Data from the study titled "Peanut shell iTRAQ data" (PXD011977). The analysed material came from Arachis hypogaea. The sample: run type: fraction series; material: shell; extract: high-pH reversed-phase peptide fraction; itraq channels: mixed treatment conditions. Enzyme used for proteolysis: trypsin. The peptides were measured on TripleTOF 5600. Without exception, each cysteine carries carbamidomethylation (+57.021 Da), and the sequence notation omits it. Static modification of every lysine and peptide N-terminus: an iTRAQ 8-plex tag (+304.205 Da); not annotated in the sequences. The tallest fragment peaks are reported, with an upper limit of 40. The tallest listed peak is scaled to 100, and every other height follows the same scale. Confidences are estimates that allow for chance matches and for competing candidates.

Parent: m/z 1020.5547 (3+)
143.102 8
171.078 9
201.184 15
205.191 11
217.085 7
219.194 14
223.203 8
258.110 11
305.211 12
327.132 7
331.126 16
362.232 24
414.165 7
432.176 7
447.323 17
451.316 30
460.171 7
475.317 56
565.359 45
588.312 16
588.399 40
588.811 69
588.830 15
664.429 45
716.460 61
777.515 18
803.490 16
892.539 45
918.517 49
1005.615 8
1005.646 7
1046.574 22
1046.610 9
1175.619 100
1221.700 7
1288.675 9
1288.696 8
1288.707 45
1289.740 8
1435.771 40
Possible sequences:
1. GLLQSDQELFSTSGADTIDIVNK (prob. 0.99)
PTMs: only the fixed ones | Monoisotopic mass: 3058.6284 Da | Error: +4.5 ppm | Explained intensity: 75% | Cleavages seen: 17 of 22 | Protein match: peroxidase (Ahy_A04g020868, A0A445DIV1) | Position in protein: 268-290 | Species: Arachis hypogaea | Measured neutral mass: 3058.642 Da
Ion assignments: 451.316 y1, 565.359 y2, 664.429 y3, 777.515 y4, 892.539 y5, 1005.615 y6, 1221.700 y8, 362.232 b1, 475.317 b2, 588.399 b3, 716.460 b4, 803.490 b5, 918.517 b6, 1046.574 b7, 1175.619 b8, 1288.707 b9, 1435.771 b10, 447.323 a2, 258.110 int(QE), 331.126 int(QSD), 305.211 whole tag